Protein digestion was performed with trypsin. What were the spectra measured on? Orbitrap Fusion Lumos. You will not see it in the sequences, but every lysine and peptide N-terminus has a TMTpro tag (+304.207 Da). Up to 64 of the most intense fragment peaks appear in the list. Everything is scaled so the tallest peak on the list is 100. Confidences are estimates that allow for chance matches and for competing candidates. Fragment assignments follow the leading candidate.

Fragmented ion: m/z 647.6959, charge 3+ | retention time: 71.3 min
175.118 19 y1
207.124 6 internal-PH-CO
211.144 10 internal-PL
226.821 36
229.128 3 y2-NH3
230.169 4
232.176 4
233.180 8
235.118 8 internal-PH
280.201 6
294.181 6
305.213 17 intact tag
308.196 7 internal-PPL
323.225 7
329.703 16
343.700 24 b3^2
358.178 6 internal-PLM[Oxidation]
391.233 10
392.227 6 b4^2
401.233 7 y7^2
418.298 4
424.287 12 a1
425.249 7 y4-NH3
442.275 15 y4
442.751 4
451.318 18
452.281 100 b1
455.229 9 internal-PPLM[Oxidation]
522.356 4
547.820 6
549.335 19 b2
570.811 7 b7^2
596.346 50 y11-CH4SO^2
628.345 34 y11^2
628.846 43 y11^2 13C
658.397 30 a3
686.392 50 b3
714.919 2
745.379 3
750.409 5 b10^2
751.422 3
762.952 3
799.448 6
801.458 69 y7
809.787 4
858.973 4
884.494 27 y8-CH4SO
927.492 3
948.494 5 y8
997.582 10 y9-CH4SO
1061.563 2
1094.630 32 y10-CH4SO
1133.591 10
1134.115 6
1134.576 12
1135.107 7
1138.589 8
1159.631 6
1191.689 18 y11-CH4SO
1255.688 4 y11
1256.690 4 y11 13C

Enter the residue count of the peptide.
It contains 14 residues.

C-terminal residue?
Arginine, symbol R.

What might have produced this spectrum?
FPHPPLM[Oxidation]PVYPVAR, 99%

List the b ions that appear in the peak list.
b1, b2, b3, b4, b7 and b10.

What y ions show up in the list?
y1, y4, y7, y8 and y11.